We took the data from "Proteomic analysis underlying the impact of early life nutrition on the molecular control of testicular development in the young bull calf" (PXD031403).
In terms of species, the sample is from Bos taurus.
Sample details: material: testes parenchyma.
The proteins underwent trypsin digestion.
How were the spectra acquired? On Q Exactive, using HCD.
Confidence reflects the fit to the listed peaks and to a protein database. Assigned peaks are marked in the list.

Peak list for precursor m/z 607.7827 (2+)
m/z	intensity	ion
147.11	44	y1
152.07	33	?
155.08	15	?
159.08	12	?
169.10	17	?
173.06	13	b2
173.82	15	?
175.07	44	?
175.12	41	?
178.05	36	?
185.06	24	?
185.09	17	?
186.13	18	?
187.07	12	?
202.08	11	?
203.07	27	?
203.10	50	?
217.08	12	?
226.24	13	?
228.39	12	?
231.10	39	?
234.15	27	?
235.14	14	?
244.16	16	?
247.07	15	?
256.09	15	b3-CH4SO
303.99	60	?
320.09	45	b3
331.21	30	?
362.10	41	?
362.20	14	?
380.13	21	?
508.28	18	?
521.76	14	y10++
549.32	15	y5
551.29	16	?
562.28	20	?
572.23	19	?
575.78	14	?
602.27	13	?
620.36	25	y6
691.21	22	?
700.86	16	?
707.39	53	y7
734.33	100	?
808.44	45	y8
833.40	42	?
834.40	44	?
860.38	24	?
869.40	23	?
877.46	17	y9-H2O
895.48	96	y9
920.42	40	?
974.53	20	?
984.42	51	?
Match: DGM(+15.99)STSATTSLK
Assignment confidence: high
Formula: C47H83N13O22S
Precursor error: +1.0 ppm
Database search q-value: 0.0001
Protein match: Apolipoprotein B (APOB, E1BNR0)
Residues: 1647-1658
Taxon: Bos taurus
Residues whose order the peaks leave open: D1-G2, T8-L11